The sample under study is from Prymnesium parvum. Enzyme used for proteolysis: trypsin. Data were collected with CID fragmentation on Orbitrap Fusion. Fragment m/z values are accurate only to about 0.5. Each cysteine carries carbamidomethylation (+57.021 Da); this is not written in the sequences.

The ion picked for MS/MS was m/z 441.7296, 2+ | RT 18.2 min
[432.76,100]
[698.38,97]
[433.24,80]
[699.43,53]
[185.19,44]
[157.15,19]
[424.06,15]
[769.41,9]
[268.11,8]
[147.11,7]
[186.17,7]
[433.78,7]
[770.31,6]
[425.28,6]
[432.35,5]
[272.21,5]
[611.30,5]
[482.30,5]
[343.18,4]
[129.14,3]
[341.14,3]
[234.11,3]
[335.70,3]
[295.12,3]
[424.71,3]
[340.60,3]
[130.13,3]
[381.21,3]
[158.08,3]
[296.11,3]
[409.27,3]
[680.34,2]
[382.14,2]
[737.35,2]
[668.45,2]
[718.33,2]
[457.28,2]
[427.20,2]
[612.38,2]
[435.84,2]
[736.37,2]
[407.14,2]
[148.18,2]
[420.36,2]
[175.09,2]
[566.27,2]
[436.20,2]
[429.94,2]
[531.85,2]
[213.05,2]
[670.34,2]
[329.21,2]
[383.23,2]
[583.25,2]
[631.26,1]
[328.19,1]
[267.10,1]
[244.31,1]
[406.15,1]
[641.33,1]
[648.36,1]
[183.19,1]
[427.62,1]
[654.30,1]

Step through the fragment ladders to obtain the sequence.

Neutral mass 881.445 Da (precursor m/z 441.7296, 2+).

y series, reading in from the C-terminus, initial value water plus a proton (19.018):
y1 147.11: +128.09 = K/Q
y3 381.21: +234.10 = a mass that would fit A + Y, or F + S, or H + P, or M(+15.99) + S
y4 482.30: +101.09 = T
y5 611.30: +129.00 = E
y6 698.38: +87.08 = S
y7 769.41: +71.03 = A
MH+ - last y ion: 113.04 = L/I

With a proton (1.007) as the starting point, the b ladder from the N-terminus reads:
b2 185.19: +184.18 = a mass that would fit A + L/I, or P + S
b3 272.21: +87.02 = S

What the steps support is LASET(234.10 Da)(K/Q); they leave the rest open. Any L could be I.

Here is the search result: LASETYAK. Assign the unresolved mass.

- YA: calculated 234.100, observed 234.10
Whole peptide: calculated 881.449 Da, measured 881.445.

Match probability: 0.99
Peak labels: [(129.14, "y1-H2O"), (147.11, "y1"), (157.15, "a2"), (185.19, "b2"), (272.21, "b3"), (381.21, "y3"), (432.76, "precursor-H2O++"), (482.30, "y4"), (611.30, "y5"), (612.38, "y5 iso1"), (680.34, "y6-H2O"), (698.38, "y6"), (699.43, "y6 iso1"), (718.33, "b7-H2O"), (769.41, "y7")]